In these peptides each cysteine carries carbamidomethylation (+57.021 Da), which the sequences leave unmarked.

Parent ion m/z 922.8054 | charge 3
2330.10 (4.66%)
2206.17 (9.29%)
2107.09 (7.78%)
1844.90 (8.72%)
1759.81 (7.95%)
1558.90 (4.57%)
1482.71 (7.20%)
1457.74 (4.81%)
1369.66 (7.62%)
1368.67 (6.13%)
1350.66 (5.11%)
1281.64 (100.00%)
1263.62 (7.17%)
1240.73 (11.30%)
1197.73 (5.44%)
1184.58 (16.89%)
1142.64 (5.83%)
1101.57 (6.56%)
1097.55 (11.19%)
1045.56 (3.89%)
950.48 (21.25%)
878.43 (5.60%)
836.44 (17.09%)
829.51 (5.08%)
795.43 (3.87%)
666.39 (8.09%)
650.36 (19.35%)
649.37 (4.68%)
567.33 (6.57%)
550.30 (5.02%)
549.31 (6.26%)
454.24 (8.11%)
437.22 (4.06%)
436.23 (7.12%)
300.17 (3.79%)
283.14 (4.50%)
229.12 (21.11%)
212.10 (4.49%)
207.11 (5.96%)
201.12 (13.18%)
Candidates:
- EVIPNAK(+43.01)LVYNNSPSFNWTLNFR (high, 90%)
Theoretical neutral mass: 2765.3925 Da
Bond coverage: 13 of 22
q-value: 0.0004
Protein's organism: Pseudomonas aeruginosa
Observed mass: 2765.394 Da
Explained peaks:
2330.10 (4.66%) [unassigned]
2206.17 (9.29%) [unassigned]
2107.09 (7.78%) [unassigned]
1844.90 (8.72%) [unassigned]
1759.81 (7.95%) [y(14)]
1558.90 (4.57%) [unassigned]
1482.71 (7.20%) [y(12)]
1457.74 (4.81%) [unassigned]
1369.66 (7.62%) [y(11) M+1]
1368.67 (6.13%) [y(11)]
1350.66 (5.11%) [y(11)-18]
1281.64 (100.00%) [y(10)]
1263.62 (7.17%) [y(10)-18]
1240.73 (11.30%) [unassigned]
1197.73 (5.44%) [unassigned]
1184.58 (16.89%) [y(9)]
1142.64 (5.83%) [unassigned]
1101.57 (6.56%) [unassigned]
1097.55 (11.19%) [y(8)]
1045.56 (3.89%) [unassigned]
950.48 (21.25%) [y(7)]
878.43 (5.60%) [unassigned]
836.44 (17.09%) [y(6)]
829.51 (5.08%) [unassigned]
795.43 (3.87%) [b(7)]
666.39 (8.09%) [PNAK(+43.01)LV internal]
650.36 (19.35%) [y(5)]
649.37 (4.68%) [unassigned]
567.33 (6.57%) [PNAK(+43.01)L internal]
550.30 (5.02%) [unassigned]
549.31 (6.26%) [y(4)]
454.24 (8.11%) [PNAK(+43.01) internal]
437.22 (4.06%) [unassigned]
436.23 (7.12%) [y(3)]
300.17 (3.79%) [unassigned]
283.14 (4.50%) [PNA internal]
229.12 (21.11%) [b(2)]
212.10 (4.49%) [PN internal]
207.11 (5.96%) [unassigned]
201.12 (13.18%) [a(2)]

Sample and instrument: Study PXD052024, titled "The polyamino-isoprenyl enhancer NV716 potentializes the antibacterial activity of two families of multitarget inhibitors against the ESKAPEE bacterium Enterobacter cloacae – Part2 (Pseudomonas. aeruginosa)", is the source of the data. The sample originates from Pseudomonas aeruginosa BWHPSA046. Protein digestion was performed with trypsin. Spectrometer: Q Exactive Plus. Where isotope peaks gave a fragment's charge, it was converted to its singly charged m/z.